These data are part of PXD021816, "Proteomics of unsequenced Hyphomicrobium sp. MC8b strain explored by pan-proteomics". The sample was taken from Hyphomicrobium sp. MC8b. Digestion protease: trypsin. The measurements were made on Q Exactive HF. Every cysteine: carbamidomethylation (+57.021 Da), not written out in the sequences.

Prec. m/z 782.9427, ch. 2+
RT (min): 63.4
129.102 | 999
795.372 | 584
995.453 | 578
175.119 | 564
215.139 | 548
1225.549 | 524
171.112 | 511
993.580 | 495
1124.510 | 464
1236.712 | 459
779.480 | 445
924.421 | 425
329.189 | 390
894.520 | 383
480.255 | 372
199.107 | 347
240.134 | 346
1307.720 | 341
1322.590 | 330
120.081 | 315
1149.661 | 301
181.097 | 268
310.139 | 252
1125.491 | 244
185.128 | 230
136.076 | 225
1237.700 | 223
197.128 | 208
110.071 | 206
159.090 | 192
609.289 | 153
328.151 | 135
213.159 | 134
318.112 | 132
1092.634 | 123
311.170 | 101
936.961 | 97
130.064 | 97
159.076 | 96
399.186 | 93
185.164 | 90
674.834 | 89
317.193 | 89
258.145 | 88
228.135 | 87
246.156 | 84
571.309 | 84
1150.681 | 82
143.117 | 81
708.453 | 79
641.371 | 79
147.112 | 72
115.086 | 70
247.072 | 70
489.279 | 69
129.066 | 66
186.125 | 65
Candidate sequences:
* EKASGVVDAVLAHIR	almost certain
Chemical formula: C68H117N21O21; Share of listed intensity explained: 28%; Backbone bonds with an ion: 9 of 14; Source protein: Histone family protein DNA-binding protein (HYPDE_28758, N0BA69); Position in protein: 19-33; Precursor neutral mass: 1563.871 Da; Residues the ladder does not order: E1-K2, V10-I14
Peak assignments:
| m/z | ion |
|---|---|
| 175.12 | y1 |
| 708.45 | y6 |
| 779.48 | y7 |
| 894.52 | y8 |
| 993.58 | y9 |
| 1092.63 | y10 |
| 1149.66 | y11 |
| 1236.71 | y12 |
| 1307.72 | y13 |
| 258.15 | b2 |
| 240.13 | b2-H2O |
| 311.17 | b3-H2O |
| 399.19 | b4-NH3 |
| 110.07 | immonium H |